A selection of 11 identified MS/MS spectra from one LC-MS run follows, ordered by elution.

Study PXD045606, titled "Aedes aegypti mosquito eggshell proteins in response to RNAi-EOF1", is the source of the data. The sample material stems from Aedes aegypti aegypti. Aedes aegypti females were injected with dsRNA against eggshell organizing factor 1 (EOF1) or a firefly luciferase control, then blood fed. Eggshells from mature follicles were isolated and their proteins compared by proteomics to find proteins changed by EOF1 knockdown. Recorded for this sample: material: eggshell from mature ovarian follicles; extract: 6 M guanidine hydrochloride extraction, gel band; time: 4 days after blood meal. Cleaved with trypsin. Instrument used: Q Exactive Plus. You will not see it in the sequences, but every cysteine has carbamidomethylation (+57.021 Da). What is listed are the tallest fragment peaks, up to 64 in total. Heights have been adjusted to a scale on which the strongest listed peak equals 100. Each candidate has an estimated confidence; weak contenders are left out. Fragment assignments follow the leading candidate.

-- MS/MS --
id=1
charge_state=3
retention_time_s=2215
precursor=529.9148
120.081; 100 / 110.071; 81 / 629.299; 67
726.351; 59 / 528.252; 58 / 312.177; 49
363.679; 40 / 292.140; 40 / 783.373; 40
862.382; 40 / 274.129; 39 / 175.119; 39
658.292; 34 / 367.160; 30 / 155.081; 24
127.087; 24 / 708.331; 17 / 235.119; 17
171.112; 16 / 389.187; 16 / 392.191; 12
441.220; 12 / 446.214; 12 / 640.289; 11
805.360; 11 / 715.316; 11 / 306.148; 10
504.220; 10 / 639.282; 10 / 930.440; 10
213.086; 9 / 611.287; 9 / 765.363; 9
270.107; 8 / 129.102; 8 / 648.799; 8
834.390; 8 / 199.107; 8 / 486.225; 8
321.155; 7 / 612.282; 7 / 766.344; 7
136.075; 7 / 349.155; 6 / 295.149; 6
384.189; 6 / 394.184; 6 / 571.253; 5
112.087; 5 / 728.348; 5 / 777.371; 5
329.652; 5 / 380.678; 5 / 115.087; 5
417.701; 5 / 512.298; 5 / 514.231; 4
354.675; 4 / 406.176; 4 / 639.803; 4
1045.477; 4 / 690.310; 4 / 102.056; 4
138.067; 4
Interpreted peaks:
175.119,y1 +R
312.177,y2 +H
441.220,y3 +E
528.252,y4 +S
629.299,y5 +T
726.351,y6 +P
363.679,y6^2+
783.373,y7 +G
392.191,y7^2+
930.440,y8 +F
1045.477,y9 +D
648.799,y12^2+ +PGP
155.081,b2 +GP
292.140,b3 +H
446.214,b5 +PG
658.292,b7 +PD
329.652,b7^2+
805.360,b8 +F
862.382,b9 +G
295.149,y2-NH3
611.287,y5-H2O
306.148,y5-H2O^2+
354.675,y6-H2O^2+
765.363,y7-H2O
766.344,y7-NH3
514.231,y9-H2O^2+
274.129,b3-H2O
127.087,a2
777.371,a8
834.390,a9
171.112,PT-CO internal
199.107,PT internal
213.086,PD internal
235.119,PH internal
270.107,GPD internal
367.160,PGPD internal
571.253,PGPDFG internal
102.056,imm. E
110.071,imm. H
112.087,imm. R-NH3
120.081,imm. F
Proposed sequence: GPHPGPDFGPTSEHR [0.99]

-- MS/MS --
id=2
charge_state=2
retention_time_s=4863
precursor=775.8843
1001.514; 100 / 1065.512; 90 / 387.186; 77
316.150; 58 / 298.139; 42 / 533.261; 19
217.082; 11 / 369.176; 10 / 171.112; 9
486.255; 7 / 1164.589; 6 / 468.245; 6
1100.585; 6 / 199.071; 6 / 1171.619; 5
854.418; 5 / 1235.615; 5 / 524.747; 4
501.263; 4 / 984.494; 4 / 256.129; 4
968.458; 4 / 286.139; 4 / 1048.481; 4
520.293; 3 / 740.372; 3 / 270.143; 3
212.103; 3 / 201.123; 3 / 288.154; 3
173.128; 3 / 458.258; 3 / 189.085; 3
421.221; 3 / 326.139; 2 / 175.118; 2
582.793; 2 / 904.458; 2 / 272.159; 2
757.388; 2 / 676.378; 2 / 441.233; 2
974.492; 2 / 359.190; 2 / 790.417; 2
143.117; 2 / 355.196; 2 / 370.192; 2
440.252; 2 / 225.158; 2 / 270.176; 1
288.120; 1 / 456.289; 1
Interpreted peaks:
175.118,y1 +R
421.221,y3 +VM(+15.99)
520.293,y4 +V
740.372,y6 +GY
854.418,y7 +N
968.458,y8 +N
1065.512,y9 +P
533.261,y9^2+
1164.589,y10 +V
582.793,y10^2+
1235.615,y11 +A
217.082,b2 +DT
316.150,b3 +V
387.186,b4 +A
486.255,b5 +V
456.289,y4-CH4SO
676.378,y6-CH4SO
790.417,y7-CH4SO
904.458,y8-CH4SO
1001.514,y9-CH4SO
1048.481,y9-NH3
501.263,y9-CH4SO^2+
524.747,y9-NH3^2+
1100.585,y10-CH4SO
1171.619,y11-CH4SO
199.071,b2-H2O
298.139,b3-H2O
369.176,b4-H2O
468.245,b5-H2O
189.085,a2
288.154,a3
359.190,a4
458.258,a5
143.117,VA-CO internal
171.112,VA internal
173.128,TV-CO internal
201.123,TV internal
212.103,PN internal
272.159,TVA internal
Proposed sequence: DTVAVPNNGYVVM(+15.99)R [0.99]

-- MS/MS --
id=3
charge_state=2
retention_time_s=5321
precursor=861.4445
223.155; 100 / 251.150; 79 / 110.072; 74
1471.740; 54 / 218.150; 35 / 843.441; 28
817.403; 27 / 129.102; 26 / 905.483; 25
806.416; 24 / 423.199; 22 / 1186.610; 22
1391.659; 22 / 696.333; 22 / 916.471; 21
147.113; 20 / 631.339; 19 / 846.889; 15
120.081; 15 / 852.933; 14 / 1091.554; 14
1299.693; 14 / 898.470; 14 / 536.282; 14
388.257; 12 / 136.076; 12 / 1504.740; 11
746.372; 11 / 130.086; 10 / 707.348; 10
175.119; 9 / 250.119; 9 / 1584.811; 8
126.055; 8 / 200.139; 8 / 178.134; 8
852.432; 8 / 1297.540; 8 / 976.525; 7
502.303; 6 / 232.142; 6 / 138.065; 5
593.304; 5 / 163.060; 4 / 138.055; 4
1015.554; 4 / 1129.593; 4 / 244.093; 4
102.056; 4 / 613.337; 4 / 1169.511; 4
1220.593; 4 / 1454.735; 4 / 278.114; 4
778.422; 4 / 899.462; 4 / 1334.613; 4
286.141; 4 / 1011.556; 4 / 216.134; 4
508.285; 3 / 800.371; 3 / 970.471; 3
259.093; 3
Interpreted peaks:
147.113,y1 +K
218.150,y2 +A
388.257,y4 +GI
502.303,y5 +N
631.339,y6 +E
746.372,y7 +D
817.403,y8 +A
916.471,y9 +V
1015.554,y10 +V
1129.593,y11 +N
1186.610,y12 +G
1299.693,y13 +L
1471.740,y15 +GD
1584.811,y16 +I
251.150,b2 +HI
423.199,b4 +GD
536.282,b5 +L
593.304,b6 +G
707.348,b7 +N
806.416,b8 +V
905.483,b9 +V
976.525,b10 +A
1091.554,b11 +D
1220.593,b12 +E
1391.659,b14 +NG
696.333,b14^2+
1504.740,b15 +I
129.102,y1-H2O
130.086,y1-NH3
200.139,y2-H2O
613.337,y6-H2O
800.371,y8-NH3
898.470,y9-H2O
899.462,y9-NH3
1454.735,y15-NH3
223.155,a2
508.285,a5
778.422,a8
852.432,prec-H2O^2+
852.933,prec-NH3^2+
244.093,EN internal
286.141,IGD internal
102.056,imm. E
110.072,imm. H
Proposed sequence: HIGDLGNVVADENGIAK [0.99]

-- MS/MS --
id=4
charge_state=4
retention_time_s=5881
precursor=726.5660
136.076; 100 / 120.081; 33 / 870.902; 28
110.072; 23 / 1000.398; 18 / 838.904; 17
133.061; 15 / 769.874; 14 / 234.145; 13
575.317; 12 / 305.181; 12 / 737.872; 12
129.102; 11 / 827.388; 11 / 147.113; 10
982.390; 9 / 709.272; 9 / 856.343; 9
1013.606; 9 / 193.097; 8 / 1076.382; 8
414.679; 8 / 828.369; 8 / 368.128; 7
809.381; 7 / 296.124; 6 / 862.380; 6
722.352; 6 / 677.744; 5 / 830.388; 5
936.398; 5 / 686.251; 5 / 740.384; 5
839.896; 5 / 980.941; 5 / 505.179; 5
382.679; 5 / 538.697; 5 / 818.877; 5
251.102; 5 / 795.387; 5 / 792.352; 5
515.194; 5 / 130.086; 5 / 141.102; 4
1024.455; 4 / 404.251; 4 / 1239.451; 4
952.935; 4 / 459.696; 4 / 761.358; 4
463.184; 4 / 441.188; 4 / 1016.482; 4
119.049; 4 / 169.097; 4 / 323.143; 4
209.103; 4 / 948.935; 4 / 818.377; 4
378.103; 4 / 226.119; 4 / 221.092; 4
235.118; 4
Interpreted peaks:
147.113,y1 +K
234.145,y2 +S
305.181,y3 +A
404.251,y4 +V
575.317,y6 +GN
722.352,y7 +M(+15.99)
809.381,y8 +S
769.874,y14^2+
827.388,y15^2+ +D
870.902,y16^2+ +S
980.941,y18^2+ +GY
368.128,b3 +M(+15.99)GY
505.179,b4 +H
709.272,b6 +FG
856.343,b7 +F
1000.398,b9 +SG
129.102,y1-H2O
130.086,y1-NH3
792.352,y8-NH3
737.872,y14-CH4SO^2+
761.358,y14-NH3^2+
795.387,y15-CH4SO^2+
818.377,y15-H2O^2+
818.877,y15-NH3^2+
838.904,y16-CH4SO^2+
862.380,y16-NH3^2+
441.188,b4-CH4SO
463.184,b8-H2O^2+
936.398,b9-CH4SO
982.390,b9-H2O
193.097,GY-CO internal
221.092,GY internal
251.102,YS internal
110.072,imm. H
120.081,imm. F
136.076,imm. Y
Proposed sequence: M(+15.99)GYHFGFSGYSDFRPNTNSM(+15.99)GNVASK [0.99]

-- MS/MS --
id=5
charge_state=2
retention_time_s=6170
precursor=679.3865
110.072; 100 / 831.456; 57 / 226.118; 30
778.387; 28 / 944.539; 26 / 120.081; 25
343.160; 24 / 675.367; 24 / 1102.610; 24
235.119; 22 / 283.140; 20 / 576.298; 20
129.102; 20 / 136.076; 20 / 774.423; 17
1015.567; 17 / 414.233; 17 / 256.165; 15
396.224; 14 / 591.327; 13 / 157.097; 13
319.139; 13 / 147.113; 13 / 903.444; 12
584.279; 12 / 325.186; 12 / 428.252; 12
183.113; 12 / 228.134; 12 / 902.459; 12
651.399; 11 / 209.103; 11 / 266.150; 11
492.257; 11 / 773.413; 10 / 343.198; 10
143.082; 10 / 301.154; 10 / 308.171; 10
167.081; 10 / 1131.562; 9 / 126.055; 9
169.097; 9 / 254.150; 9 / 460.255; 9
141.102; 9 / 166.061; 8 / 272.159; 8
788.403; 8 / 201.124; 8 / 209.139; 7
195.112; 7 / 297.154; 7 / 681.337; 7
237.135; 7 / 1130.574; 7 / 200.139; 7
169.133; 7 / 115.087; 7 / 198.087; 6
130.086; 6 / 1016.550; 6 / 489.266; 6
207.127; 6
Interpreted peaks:
147.113,y1 +K
489.266,y4 +NEV
576.298,y5 +S
675.367,y6 +V
831.456,y8 +GV
944.539,y9 +L
1102.610,y11 +SA
143.082,b2 +AA
256.165,b3 +I
343.198,b4 +S
414.233,b5 +A
129.102,y1-H2O
130.086,y1-NH3
325.186,b4-H2O
396.224,b5-H2O
115.087,a2
254.150,AIS-H2O internal
272.159,AIS internal
343.160,NEV internal
Proposed sequence: AAISALGVVSNEVK [0.99]

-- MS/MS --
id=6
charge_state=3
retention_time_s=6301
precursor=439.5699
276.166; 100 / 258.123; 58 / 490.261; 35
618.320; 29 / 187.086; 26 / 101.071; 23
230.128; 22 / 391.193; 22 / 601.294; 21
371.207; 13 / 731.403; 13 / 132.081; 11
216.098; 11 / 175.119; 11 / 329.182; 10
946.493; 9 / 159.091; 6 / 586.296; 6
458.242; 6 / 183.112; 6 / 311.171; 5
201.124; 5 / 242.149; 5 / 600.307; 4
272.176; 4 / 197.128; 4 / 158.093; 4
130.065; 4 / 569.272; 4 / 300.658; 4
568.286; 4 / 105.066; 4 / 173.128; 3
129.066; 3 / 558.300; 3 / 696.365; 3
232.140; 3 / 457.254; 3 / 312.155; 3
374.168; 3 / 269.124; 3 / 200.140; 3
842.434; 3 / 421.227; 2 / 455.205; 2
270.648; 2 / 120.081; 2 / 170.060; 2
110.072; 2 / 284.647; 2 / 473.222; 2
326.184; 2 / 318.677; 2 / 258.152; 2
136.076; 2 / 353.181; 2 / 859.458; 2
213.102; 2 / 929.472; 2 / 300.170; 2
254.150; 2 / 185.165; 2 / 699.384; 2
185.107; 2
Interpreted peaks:
175.119,y1 +R
276.166,y2 +T
391.193,y3 +D
490.261,y4 +V
618.320,y5 +Q
731.403,y6 +L
859.458,y7 +Q
946.493,y8 +S
258.123,b2 +AW
371.207,b3 +I
458.242,b4 +S
586.296,b5 +Q
699.384,b6 +L
158.093,y1-NH3
374.168,y3-NH3
600.307,y5-H2O
601.294,y5-NH3
300.658,y5-H2O^2+
842.434,y7-NH3
421.227,y7-H2O^2+
929.472,y8-NH3
568.286,b5-H2O
569.272,b5-NH3
230.128,a2
558.300,a5
173.128,IS-CO internal
183.112,IS-H2O internal
201.124,IS internal
216.098,SQ internal
242.149,QL internal
272.176,WI-CO internal
300.170,WI internal
311.171,ISQ-H2O internal
329.182,ISQ internal
101.071,imm. Q
159.091,imm. W
Proposed sequence: AWISQLQVDTR [0.99]

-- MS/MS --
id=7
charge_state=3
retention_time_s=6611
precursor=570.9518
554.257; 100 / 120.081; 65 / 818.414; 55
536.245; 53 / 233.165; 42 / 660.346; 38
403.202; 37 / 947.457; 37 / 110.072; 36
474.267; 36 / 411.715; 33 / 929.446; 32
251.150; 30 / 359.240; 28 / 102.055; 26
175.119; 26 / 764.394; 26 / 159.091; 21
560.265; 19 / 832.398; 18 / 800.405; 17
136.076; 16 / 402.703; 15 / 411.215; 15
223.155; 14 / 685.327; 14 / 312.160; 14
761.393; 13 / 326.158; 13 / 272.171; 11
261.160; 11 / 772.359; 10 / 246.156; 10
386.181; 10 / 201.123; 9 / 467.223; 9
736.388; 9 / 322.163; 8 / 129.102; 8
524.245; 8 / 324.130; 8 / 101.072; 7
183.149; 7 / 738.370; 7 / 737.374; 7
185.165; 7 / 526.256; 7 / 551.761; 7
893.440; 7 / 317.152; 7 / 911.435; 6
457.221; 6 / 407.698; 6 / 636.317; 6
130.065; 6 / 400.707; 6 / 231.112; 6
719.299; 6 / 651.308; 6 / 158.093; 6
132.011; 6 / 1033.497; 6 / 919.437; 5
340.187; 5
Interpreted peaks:
175.119,y1 +R
246.156,y2 +A
359.240,y3 +I
474.267,y4 +D
660.346,y5 +W
761.393,y6 +T
818.414,y7 +G
947.457,y8 +E
251.150,b2 +HL
467.223,b4 +TD
554.257,b5 +S
651.308,b6 +P
326.158,b6^2+
764.394,b7 +L
893.440,b8 +E
526.256,b10^2+ +GT
158.093,y1-NH3
322.163,y5-NH3^2+
800.405,y7-H2O
400.707,y7-H2O^2+
929.446,y8-H2O
536.245,b5-H2O
317.152,b6-H2O^2+
1033.497,b10-H2O
223.155,a2
340.187,PLE internal
102.055,imm. E
110.072,imm. H
159.091,imm. W
Proposed sequence: HLTDSPLEGTWDIAR [0.99]

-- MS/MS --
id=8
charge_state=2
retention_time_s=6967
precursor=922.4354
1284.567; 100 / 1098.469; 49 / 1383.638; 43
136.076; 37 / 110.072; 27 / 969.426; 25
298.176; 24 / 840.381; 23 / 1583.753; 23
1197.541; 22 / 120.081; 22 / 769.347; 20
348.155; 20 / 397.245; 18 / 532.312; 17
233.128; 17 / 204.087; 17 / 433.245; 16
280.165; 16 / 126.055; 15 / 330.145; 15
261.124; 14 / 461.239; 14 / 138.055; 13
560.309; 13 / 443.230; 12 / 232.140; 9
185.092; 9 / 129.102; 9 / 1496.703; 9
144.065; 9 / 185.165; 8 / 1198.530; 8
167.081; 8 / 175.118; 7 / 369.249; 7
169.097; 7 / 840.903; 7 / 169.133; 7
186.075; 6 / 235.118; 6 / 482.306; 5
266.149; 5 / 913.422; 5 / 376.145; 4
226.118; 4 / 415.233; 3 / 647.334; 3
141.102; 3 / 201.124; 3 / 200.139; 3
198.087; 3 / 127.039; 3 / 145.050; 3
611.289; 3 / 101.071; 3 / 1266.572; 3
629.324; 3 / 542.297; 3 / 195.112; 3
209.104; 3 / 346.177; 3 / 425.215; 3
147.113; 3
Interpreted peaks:
175.118,y1 +R
232.140,y2 +G
769.347,y7
840.381,y8 +A
969.426,y9 +E
1098.469,y10 +E
1197.541,y11 +V
1284.567,y12 +S
1383.638,y13 +V
1583.753,y15 +SL
840.903,y16^2+ +P
261.124,b2 +YP
348.155,b3 +S
461.239,b4 +L
560.309,b5 +V
647.334,b6 +S
330.145,b3-H2O
443.230,b4-H2O
542.297,b5-H2O
629.324,b6-H2O
233.128,a2
433.245,a4
532.312,a5
167.081,PS-H2O internal
185.092,PS internal
201.124,SL internal
280.165,PSL-H2O internal
298.176,PSL internal
397.245,PSLV internal
136.076,imm. Y
Proposed sequence: YPSLVSVEEAGTSYEGR [0.99]

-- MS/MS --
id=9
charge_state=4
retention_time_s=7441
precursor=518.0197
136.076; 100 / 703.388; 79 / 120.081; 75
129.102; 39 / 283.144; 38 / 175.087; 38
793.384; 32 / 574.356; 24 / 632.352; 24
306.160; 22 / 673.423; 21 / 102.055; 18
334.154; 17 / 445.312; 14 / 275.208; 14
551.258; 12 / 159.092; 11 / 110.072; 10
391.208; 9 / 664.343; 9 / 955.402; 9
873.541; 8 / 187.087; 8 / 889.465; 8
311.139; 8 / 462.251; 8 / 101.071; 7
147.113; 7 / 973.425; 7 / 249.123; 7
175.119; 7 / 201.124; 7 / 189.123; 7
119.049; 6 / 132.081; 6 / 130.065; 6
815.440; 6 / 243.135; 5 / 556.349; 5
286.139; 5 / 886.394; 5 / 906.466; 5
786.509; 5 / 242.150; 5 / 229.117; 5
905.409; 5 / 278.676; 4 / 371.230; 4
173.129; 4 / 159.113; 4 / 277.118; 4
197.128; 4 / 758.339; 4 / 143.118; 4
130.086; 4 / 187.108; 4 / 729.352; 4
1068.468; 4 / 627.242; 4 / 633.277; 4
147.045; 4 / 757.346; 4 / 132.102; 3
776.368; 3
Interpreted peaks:
147.113,y1 +K
275.208,y2 +K
445.312,y4 +GI
574.356,y5 +E
673.423,y6 +V
786.509,y7 +L
873.541,y8 +S
815.440,y14^2+
311.139,b2 +YF
1068.468,b8
129.102,y1-H2O
130.086,y1-NH3
556.349,y5-H2O
278.676,y5-H2O^2+
633.277,b10-H2O^2+
283.144,a2
173.129,SL-CO internal
201.124,SL internal
229.117,DL internal
242.150,LQ internal
249.123,FE-CO internal
277.118,FE internal
286.139,VEG internal
101.071,imm. Q
102.055,imm. E
120.081,imm. F
136.076,imm. Y
Proposed sequence: YFEDERDLQSLVEGIKK [0.99]

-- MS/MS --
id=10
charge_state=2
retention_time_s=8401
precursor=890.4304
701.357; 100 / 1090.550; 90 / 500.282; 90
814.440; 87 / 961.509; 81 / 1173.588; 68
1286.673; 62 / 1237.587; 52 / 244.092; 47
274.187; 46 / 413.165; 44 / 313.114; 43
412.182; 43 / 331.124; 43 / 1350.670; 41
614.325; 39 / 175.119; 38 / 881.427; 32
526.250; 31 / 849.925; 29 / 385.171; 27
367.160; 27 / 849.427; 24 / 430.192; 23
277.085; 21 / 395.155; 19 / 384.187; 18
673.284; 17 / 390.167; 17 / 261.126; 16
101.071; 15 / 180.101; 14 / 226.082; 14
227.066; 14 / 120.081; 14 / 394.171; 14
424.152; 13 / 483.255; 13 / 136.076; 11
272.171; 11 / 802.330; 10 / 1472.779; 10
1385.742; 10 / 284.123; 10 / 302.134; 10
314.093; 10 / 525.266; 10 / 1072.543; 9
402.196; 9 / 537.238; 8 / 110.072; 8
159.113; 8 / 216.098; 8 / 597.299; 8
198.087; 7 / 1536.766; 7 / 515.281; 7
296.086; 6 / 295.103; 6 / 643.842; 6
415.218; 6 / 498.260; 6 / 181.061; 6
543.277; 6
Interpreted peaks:
175.119,y1 +R
274.187,y2 +V
500.282,y4 +PE
614.325,y5 +N
701.357,y6 +S
814.440,y7 +L
961.509,y8 +F
1090.550,y9 +E
1237.587,y10 +M(+15.99)
1350.670,y11 +L
1536.766,y13 +SV
244.092,b2 +QD
331.124,b3 +S
430.192,b4 +V
543.277,b5 +L
483.255,y4-NH3
597.299,y5-NH3
1072.543,y9-H2O
1173.588,y10-CH4SO
1286.673,y11-CH4SO
1385.742,y12-CH4SO
1472.779,y13-CH4SO
226.082,b2-H2O
227.066,b2-NH3
313.114,b3-H2O
412.182,b4-H2O
413.165,b4-NH3
525.266,b5-H2O
526.250,b5-NH3
673.284,b6-NH3
802.330,b7-NH3
101.071,a1
216.098,a2
402.196,a4
515.281,a5
881.427,prec-H2O^2+
261.126,LM(+15.99) internal
277.085,M(+15.99)E internal
284.123,DSV-H2O internal
302.134,DSV internal
390.167,LM(+15.99)E internal
415.218,DSVL internal
424.152,M(+15.99)EF internal
537.238,LM(+15.99)EF internal
120.081,imm. F
Proposed sequence: QDSVLM(+15.99)EFLSNPEVR [0.99]

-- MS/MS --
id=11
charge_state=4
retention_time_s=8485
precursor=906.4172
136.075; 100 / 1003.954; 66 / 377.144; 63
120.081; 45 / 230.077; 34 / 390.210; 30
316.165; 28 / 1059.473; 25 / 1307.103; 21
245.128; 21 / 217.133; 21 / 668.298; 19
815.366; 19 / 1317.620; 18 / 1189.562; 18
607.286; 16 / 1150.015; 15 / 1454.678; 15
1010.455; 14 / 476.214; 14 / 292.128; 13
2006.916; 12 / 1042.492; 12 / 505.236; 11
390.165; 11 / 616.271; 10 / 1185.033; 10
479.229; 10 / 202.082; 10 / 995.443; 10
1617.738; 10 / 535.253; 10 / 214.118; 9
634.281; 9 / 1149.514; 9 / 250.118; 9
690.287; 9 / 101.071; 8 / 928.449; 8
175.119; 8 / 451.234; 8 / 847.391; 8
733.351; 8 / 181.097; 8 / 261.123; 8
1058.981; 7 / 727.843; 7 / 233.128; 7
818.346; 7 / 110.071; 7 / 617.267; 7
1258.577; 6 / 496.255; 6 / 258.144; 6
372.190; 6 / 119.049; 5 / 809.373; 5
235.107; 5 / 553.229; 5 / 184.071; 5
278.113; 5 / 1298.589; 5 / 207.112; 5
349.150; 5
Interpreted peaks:
175.119,y1 +R
390.210,y3 +SQ
505.236,y4 +D
668.298,y5 +Y
815.366,y6 +F
928.449,y7 +L
1042.492,y8 +N
1189.562,y9 +F
1317.620,y10 +Q
1454.678,y11 +H
727.843,y11^2+
1617.738,y12 +Y
809.373,y12^2+
2006.916,y15 +PYE
1003.954,y15^2+
1149.514,y17^2+ +YQ
1185.033,y18^2+ +A
1258.577,y19^2+ +F
1307.103,y20^2+ +P
230.077,b2 +ND
377.144,b3 +F
476.214,b4 +V
634.281,b6 +SA
733.351,b7 +V
847.391,b8 +N
1010.455,b9 +Y
995.443,y15-NH3^2+
1058.981,y16-H2O^2+
1059.473,y16-NH3^2+
1298.589,y20-NH3^2+
616.271,b6-H2O
202.082,a2
349.150,a3
207.112,AY-CO internal
214.118,VN internal
217.133,PF-CO internal
233.128,YP-CO internal
235.107,AY internal
245.128,PF internal
250.118,NY-CO internal
258.144,VSA internal
261.123,YP internal
278.113,NY internal
292.128,YQ internal
316.165,PFA internal
372.190,SAVN internal
390.165,PYE internal
479.229,YPFA internal
553.229,PYEY internal
607.286,PFAYQ internal
690.287,PYEYH internal
818.346,PYEYHQ internal
101.071,imm. Q
110.071,imm. H
120.081,imm. F
136.075,imm. Y
1150.015,y17^2+ isotope
Proposed sequence: NDFVSAVNYPFAYQPYEYHQFNLFYDSQR [0.99]